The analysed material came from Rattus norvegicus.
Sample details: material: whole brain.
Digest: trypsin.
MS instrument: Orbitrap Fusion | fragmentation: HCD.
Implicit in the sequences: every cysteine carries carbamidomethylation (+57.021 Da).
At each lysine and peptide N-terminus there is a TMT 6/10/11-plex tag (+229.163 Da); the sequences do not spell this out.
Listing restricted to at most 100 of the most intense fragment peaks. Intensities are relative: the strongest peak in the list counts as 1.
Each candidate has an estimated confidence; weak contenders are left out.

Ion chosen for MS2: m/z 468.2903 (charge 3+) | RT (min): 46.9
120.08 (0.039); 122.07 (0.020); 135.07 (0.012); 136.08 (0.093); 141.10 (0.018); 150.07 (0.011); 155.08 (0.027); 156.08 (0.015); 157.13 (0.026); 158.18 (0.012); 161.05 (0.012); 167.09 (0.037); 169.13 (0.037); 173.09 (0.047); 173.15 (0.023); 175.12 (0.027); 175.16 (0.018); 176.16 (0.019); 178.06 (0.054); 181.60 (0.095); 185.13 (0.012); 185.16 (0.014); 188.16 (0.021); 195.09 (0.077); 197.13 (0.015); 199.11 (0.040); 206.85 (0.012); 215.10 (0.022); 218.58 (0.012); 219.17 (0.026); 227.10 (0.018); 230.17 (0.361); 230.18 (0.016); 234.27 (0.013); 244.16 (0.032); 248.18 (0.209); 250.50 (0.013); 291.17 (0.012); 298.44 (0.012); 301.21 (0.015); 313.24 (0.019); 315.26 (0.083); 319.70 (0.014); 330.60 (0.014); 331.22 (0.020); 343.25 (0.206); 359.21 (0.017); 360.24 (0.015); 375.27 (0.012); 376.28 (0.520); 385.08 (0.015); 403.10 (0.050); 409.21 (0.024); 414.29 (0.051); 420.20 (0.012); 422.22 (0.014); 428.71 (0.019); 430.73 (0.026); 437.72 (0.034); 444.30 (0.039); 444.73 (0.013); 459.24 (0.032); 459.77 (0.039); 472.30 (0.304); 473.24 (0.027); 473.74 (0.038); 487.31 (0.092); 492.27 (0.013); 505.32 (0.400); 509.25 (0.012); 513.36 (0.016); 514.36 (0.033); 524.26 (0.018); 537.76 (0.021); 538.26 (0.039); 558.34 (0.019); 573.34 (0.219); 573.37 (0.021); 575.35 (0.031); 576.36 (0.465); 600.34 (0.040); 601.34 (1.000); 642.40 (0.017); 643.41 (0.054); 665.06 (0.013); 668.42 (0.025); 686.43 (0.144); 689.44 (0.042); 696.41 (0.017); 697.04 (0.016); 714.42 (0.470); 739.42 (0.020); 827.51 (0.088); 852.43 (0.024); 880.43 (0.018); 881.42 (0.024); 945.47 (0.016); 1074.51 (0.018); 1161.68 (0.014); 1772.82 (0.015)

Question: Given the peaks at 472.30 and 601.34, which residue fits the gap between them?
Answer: For a gap of 129.04, the match is glutamate (E), with residue mass 129.04.

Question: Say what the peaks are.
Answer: y1 +K = 376.28 | y2 +E = 505.32 | y3 +A = 576.36 | y4 +L = 689.44 | b1 +I = 343.25 | b2 +E = 472.30 | b3 +E = 601.34 | b4 +L = 714.42 | b5 +L = 827.51 | y2-H2O = 487.31 | y2-H2O^2 = 244.16 | y3-H2O = 558.34 | b4-H2O = 696.41 | a1 = 315.26 | a2 = 444.30 | a3 = 573.34 | a4 = 686.43 | int(LA-CO) = 157.13 | int(LA) = 185.13 | whole tag = 230.17

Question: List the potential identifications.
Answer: IEELLAEK, 0.99

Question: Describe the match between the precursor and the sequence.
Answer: By calculation the m/z is 468.2901, which means an error of +0.4 ppm.

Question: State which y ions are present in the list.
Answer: y1, y2, y3 and y4.

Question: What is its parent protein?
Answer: NEDD8-activating enzyme E1 catalytic subunit (Uba3, Q99MI7), residues 14 to 21.